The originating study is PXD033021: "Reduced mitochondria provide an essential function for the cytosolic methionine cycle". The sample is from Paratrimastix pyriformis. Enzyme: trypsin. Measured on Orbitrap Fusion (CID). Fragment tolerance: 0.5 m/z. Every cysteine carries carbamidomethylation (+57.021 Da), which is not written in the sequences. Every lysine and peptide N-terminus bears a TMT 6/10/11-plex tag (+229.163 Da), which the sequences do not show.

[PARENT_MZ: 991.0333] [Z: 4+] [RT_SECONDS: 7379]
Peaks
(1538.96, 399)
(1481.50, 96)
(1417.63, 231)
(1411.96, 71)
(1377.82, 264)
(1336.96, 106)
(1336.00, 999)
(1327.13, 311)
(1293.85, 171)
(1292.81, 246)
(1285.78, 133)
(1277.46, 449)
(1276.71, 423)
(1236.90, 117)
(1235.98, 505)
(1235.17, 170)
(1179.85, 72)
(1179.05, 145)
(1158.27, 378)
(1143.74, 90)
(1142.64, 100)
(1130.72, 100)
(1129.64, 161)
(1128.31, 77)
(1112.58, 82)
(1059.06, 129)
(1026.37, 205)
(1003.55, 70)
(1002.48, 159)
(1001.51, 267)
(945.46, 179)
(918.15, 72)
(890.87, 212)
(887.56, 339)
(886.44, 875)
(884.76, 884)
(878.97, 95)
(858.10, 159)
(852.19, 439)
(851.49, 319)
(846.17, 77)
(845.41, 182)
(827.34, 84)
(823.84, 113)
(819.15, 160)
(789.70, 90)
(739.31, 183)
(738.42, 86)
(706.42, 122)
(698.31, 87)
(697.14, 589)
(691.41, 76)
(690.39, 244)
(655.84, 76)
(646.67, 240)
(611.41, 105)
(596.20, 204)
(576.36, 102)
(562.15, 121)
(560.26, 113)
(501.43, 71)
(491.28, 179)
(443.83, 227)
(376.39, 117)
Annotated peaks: y1 (376.39), y2 (491.28), y3 (562.15), y4 (690.39), y6 (886.44), y6++ (443.83), y7 (1001.51), y7++ (501.43), y8 (1129.64), y18++ (1142.64), y20+++ (819.15), y21+++ (851.49), y22++ (1327.13), y22+++ (884.76), b4 (611.41), b22++ (1179.05), b23++ (1235.17), b24++ (1285.78), y8-NH3 (1112.58), y9 or b12-NH3 (1292.81), y6 iso1 (887.56), y7 iso1 (1002.48), y8 iso1 (1130.72)
Candidate: VPGQPVSAATATTPAVQNLHDAITVYQDPVQADK (99%)
PTMs: only the fixed ones; Theoretical neutral mass: 3960.0998 Da; Precursor error: +1.1 ppm; Matched intensity: 40%; Protein match: Synaptobrevin YKT6 (PAPYR_2603, A0ABQ8UPQ5); Observed mass: 3960.104 Da; Order not shown by the fragments: V1-Q4, P5-T12, A15-V16, Q17-A22, V25-Y26, P29-V30